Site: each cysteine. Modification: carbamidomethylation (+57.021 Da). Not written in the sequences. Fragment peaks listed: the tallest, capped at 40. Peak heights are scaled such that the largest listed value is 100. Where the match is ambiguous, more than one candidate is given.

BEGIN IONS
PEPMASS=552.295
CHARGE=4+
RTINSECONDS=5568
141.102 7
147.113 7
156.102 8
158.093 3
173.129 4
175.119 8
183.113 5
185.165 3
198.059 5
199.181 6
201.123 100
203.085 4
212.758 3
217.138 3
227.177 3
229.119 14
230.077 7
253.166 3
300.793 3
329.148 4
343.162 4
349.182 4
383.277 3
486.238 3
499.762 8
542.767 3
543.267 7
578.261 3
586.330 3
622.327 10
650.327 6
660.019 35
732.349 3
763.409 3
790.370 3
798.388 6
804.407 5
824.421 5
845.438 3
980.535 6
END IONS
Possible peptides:
1) DILLRPELEELRNEHSSR: 0.90
Calculated monoisotopic mass: 2205.1502 Da | Intensity explained: 65% | Bonds covered: 7 of 17 | Source protein: NADH-cytochrome b5 reductase 3 (Cyb5r3, P20070) | Residues: 215-232 | Taxon: Rattus norvegicus | Stretches of unproven order: D1-I2, L4-R5, P6-E10, L11-E14
Annotated peaks: y1 +R at 175.119, y3 +SS at 349.182, y4 +H at 486.238, y8++ at 499.762, y13++ at 798.388, y15+++ +LR at 622.327, y16+++ +L at 660.019, b2 +DI at 229.119, y1-NH3 at 158.093, y16-H2O++ at 980.535, a2 at 201.123, int IL-CO at 199.181, int IL at 227.177, int LLR at 383.277

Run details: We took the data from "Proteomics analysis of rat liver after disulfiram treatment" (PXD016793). Species: Rattus norvegicus. Sample conditions: strain: Sprague-Dawley; material: liver; treatment: none (standard diet alone); dose: 0 mg/kg body weight; medium: standard diet; time: 12 weeks. Digested with trypsin. Spectra were acquired by HCD fragmentation; the instrument was Q Exactive.